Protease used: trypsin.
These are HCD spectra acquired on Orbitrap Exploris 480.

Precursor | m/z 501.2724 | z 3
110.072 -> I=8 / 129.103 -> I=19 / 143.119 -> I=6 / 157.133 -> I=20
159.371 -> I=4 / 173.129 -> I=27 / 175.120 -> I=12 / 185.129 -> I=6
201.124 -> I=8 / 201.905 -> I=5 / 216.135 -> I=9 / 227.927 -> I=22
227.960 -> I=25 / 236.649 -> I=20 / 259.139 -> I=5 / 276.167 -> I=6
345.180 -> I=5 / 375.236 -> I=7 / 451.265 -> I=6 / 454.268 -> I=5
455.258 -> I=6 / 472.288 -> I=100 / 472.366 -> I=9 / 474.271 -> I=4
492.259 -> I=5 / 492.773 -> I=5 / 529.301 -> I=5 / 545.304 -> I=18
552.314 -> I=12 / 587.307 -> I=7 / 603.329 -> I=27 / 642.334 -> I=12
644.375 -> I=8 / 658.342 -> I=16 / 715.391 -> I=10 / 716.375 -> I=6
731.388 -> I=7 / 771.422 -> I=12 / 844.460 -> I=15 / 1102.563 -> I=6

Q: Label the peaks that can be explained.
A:
y1 +R 175.120
y2 +T 276.167
y3 +V 375.236
y4 +P 472.288
y4++ 236.649
y5 +M 603.329
y6 +Q 731.388
y9 +EEL 1102.563
b2 +AL 185.129
b5 +SKE 529.301
b6 +E 658.342
b7 +L 771.422
y2-NH3 259.139
y4-NH3 455.258
a2 157.133
SK internal 216.135
SKE internal 345.180

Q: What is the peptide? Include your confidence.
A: ALSKEELQMPVTR (secure, 99%)
Probable co-eluting peptide: SLEAEKEAVAEAVR/3 at m/z 501.27, with b2 201.124, y4 474.271, y5 545.304, y6 644.375, y8 844.460